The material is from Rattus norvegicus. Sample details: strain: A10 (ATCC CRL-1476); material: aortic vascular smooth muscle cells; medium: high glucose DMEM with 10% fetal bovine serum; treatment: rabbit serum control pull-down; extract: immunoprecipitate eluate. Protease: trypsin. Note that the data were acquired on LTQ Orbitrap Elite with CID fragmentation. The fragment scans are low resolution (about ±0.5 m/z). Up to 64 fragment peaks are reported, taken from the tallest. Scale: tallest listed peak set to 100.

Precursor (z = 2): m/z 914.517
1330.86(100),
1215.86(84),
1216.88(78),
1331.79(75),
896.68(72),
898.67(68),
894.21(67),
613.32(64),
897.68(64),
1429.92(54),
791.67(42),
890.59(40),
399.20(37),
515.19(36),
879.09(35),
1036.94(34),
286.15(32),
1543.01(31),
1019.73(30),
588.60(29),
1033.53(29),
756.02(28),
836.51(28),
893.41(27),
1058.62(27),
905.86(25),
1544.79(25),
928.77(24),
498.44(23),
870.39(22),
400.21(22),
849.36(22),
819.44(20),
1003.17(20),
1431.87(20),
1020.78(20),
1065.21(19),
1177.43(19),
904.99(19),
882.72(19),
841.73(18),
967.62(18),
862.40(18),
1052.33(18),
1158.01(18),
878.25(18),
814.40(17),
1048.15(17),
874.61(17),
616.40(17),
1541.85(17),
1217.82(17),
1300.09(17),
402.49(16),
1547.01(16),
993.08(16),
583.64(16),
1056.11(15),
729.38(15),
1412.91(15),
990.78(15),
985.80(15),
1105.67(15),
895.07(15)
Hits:
1. (cam)-VEIVDPVDIYLNLLR | strong
Mods: carbamidomethylation on the N-terminus
Formula: C84H138N20O25
Theoretical neutral mass: 1827.0142 Da
Explained intensity: 40%
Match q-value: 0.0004
From protein: Phosphoglucomutase-like protein 5 (Pgm5, D3ZVR9)
Taxon: Rattus norvegicus
Observed mass: 1827.019 Da
Interpreted peaks:
1330.86(100) <y11>,
1215.86(84) <y10>,
1216.88(78) <y10 isotope>,
1331.79(75) <y11 isotope>,
896.68(72) <unassigned>,
898.67(68) <unassigned>,
894.21(67) <unassigned>,
613.32(64) <b5>,
897.68(64) <unassigned>,
1429.92(54) <y12>,
791.67(42) <y6>,
890.59(40) <unassigned>,
399.20(37) <b3>,
515.19(36) <y4>,
879.09(35) <unassigned>,
1036.94(34) <unassigned>,
286.15(32) <b2>,
1543.01(31) <y13>,
1019.73(30) <y8>,
588.60(29) <unassigned>,
1033.53(29) <unassigned>,
756.02(28) <unassigned>,
836.51(28) <y14^2+>,
893.41(27) <unassigned>,
1058.62(27) <unassigned>,
905.86(25) <parent-18^2+>,
1544.79(25) <unassigned>,
928.77(24) <unassigned>,
498.44(23) <b4>,
870.39(22) <unassigned>,
400.21(22) <unassigned>,
849.36(22) <unassigned>,
819.44(20) <unassigned>,
1003.17(20) <unassigned>,
1431.87(20) <unassigned>,
1020.78(20) <y8 isotope>,
1065.21(19) <unassigned>,
1177.43(19) <unassigned>,
904.99(19) <unassigned>,
882.72(19) <unassigned>,
841.73(18) <unassigned>,
967.62(18) <unassigned>,
862.40(18) <unassigned>,
1052.33(18) <unassigned>,
1158.01(18) <unassigned>,
878.25(18) <unassigned>,
814.40(17) <unassigned>,
1048.15(17) <unassigned>,
874.61(17) <unassigned>,
616.40(17) <unassigned>,
1541.85(17) <unassigned>,
1217.82(17) <unassigned>,
1300.09(17) <unassigned>,
402.49(16) <unassigned>,
1547.01(16) <unassigned>,
993.08(16) <unassigned>,
583.64(16) <unassigned>,
1056.11(15) <unassigned>,
729.38(15) <unassigned>,
1412.91(15) <y12-17>,
990.78(15) <unassigned>,
985.80(15) <unassigned>,
1105.67(15) <unassigned>,
895.07(15) <unassigned>